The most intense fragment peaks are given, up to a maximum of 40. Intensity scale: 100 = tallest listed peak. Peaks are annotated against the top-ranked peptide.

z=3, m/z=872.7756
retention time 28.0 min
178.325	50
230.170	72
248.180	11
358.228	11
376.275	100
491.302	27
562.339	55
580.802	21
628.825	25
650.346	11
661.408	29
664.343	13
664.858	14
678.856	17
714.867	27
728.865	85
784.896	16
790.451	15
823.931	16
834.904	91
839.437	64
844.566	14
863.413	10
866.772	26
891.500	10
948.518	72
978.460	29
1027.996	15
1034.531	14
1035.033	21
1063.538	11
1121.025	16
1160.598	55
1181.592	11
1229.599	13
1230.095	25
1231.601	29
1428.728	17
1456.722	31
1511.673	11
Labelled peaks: y1+ +K[TMT6plex] (376.275) | y2+ +D (491.302) | y3+ +A (562.339) | y4+ +V (661.408) | y5+ +E (790.451) | y6+ +T (891.500) | y7+ +G (948.518) | y8+ +D (1063.538) | y9+ +P (1160.598) | y9++ (580.802) | b1+ +[TMT6plex]-Q (358.228) | b7++ (628.825) | b8++ +A (664.343) | b9+ +E (1456.722) | b9++ (728.865) | b11++ +PD (834.904) | b12++ +G (863.413) | b14++ +TE (978.460) | b15++ +V (1027.996) | b17++ +AD (1121.025) | a9+ (1428.728) | parent-H2O+++ (866.772) | whole tag (230.170)
Candidate: [TMT6plex]-QK[Succinyl]QREEQAEPDGTEVADK[TMT6plex], strong
PTMs: a TMT 6/10/11-plex tag on the N-terminus, succinylation on K2 and a TMT 6/10/11-plex tag on K18
Calculated monoisotopic mass: 2615.3080 Da
Share of listed intensity explained: 70%
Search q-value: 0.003
Measured neutral mass: 2615.305 Da
Order taken from the database: K2-Q7

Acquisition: The origin of the sample is Mus musculus. Conditions of this sample: strain: C57BL/6J; material: quadriceps muscle; extract: TiO2 phosphopeptide enrichment (acetyl-lysine flow-through); sex: female; mixed groups: young, aged, aged + Corylin, pooled reference. Cleavage enzyme: trypsin. The instrument used was Orbitrap Fusion Lumos.